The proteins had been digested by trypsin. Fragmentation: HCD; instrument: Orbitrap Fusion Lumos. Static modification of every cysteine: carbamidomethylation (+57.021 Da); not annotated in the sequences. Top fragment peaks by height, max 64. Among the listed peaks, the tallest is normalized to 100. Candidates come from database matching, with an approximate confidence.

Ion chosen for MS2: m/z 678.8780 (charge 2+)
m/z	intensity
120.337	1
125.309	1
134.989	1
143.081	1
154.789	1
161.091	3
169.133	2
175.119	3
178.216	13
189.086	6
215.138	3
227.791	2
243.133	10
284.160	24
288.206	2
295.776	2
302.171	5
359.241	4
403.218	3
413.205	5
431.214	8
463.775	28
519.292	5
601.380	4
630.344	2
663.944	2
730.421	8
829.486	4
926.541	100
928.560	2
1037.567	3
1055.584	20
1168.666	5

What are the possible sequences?
1. STLEPVEK(+114.04)ALR (confident)

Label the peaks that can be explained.
161.091: a2, 175.119: y1, 189.086: b2, 215.138: internal-TL, 243.133: internal-LE, 284.160: b3-H2O, 288.206: y2, 302.171: b3, 359.241: y3, 403.218: a4, 413.205: b4-H2O, 431.214: b4, 463.775: y7(2+), 519.292: y8-H2O(2+), 601.380: y4, 730.421: y5, 829.486: y6, 926.541: y7, 1037.567: y8-H2O, 1055.584: y8, 1168.666: y9